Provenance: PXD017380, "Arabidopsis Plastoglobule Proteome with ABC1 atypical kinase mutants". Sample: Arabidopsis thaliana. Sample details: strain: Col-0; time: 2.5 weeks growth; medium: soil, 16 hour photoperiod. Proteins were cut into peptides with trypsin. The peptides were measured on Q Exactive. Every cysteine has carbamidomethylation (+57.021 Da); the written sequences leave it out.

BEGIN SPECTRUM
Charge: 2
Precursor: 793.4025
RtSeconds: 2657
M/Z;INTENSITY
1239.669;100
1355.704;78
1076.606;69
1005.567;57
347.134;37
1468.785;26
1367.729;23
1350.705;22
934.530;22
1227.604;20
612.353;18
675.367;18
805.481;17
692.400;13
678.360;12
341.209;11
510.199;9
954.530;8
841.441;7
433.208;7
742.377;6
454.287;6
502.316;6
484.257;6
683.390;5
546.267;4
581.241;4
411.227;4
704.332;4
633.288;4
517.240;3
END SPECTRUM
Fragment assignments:
433.208: int ELW[Trp->Kynurenin]
510.199: b4
517.240: b5-CH4SO
581.241: b5
675.367: y5-NH3
692.400: y5
805.481: y6
934.530: y7
1005.567: y8
1076.606: y9
1239.669: y10
1350.705: y11-NH3
1367.729: y11
Putative IDs:
* M[Oxidation]AQYAAELW[Trp->Kynurenin]ELLK (confidence 90%)
Matched intensity: 58% | Cleavages seen: 7 of 12